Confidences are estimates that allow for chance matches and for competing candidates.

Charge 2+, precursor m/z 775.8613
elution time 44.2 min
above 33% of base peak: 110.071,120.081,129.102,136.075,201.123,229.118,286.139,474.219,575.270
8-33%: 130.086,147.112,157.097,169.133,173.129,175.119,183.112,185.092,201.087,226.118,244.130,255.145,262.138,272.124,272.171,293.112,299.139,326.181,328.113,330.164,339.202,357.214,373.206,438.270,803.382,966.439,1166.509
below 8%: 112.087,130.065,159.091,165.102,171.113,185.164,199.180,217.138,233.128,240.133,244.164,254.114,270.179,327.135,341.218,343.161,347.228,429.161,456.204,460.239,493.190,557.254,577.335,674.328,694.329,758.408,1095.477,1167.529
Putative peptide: LDGVAEYEVTPDDK
Confidence: very high
Runners-up: n/a
Modifications: none | Calculated monoisotopic mass: 1549.7148 Da | Precursor mass error: -4.3 ppm | Backbone bonds with an ion: 11 of 13 | Protein: G protein-coupled receptor kinase 6 (GRK6, P43250) | Order taken from the database: L1-D2, P11-D12
Matched peaks: 129.102 y1-H2O, 130.086 y1-NH3, 136.075 Imm-Y, 147.112 y1, 157.097 internal GV, 171.113 internal VA, 201.087 internal AE, 201.123 a2, 229.118 b2, 244.130 y2-H2O, 262.138 y2, 272.124 internal DGV, 286.139 b3, 293.112 internal EY, 328.113 internal PDD, 330.164 internal EVT, 343.161 internal DGVA, 429.161 internal TPDD, 456.204 y4-H2O, 474.219 y4, 493.190 internal AEYE, 557.254 y5-H2O, 575.270 y5, 674.328 y6, 803.382 y7, 966.439 y8, 1095.477 y9, 1166.509 y10

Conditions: Organism(s): Homo sapiens. Fragmentation: HCD.